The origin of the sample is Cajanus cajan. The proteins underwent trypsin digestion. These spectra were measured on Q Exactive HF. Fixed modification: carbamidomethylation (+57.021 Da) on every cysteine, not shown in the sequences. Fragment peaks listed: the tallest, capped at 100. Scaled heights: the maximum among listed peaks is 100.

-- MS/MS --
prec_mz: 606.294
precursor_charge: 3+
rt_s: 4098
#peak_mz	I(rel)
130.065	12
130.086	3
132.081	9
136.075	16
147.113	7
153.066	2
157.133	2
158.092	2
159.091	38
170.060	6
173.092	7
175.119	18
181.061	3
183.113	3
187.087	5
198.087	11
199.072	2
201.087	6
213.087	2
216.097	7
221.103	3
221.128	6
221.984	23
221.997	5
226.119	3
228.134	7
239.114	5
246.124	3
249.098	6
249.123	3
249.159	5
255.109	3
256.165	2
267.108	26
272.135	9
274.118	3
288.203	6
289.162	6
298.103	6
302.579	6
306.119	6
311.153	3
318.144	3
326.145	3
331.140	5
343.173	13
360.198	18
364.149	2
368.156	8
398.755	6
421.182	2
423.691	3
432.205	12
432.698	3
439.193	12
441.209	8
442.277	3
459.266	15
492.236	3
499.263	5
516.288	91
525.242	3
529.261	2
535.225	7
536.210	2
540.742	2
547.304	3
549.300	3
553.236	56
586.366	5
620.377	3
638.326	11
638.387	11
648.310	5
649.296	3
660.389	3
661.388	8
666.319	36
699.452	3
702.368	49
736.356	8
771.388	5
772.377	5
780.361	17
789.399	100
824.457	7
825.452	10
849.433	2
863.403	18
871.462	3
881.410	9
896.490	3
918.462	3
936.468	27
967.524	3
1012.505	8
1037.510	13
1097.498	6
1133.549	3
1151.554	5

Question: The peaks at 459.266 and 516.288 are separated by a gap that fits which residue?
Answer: The match is glycine (G): gap 57.022, residue mass 57.021.

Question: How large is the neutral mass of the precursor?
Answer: 1815.860 Da, found by subtracting 1.00728 from the m/z and multiplying the difference by 3.

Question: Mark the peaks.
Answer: 158.092 -> y1-NH3, 159.091 -> Imm-W, 173.092 -> internal TA, 175.119 -> y1, 198.087 -> internal NT-H2O, 216.097 -> internal NT, 221.128 -> internal TF-CO, 228.134 -> internal NI, 239.114 -> a2, 246.124 -> internal SW-CO, 249.098 -> b2-H2O, 249.123 -> internal TF, 267.108 -> b2, 272.135 -> y2-NH3, 274.118 -> internal SW, 289.162 -> y2, 331.140 -> internal SWG, 343.173 -> y3-NH3, 360.198 -> y3, 368.156 -> b3, 421.182 -> b4-H2O, 432.205 -> b8-H2O(2+), 432.698 -> b8-NH3(2+), 439.193 -> b4, 441.209 -> b8(2+), 459.266 -> y4, 499.263 -> y5-NH3, 516.288 -> y5, 525.242 -> a5, 535.225 -> b5-H2O, 536.210 -> b5-NH3, 553.236 -> b5, 638.326 -> a6, 648.310 -> b6-H2O, 649.296 -> b6-NH3, 666.319 -> b6, 702.368 -> y6, 771.388 -> y7-H2O, 772.377 -> y7-NH3, 780.361 -> b7, 789.399 -> y7, 863.403 -> b8-H2O, 881.410 -> b8, 918.462 -> y8-H2O, 936.468 -> y8, 1037.510 -> y9, 1097.498 -> b10-H2O, 1133.549 -> y10-H2O, 1151.554 -> y10

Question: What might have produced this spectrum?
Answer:
  HETANINTFSWGVANR: 99%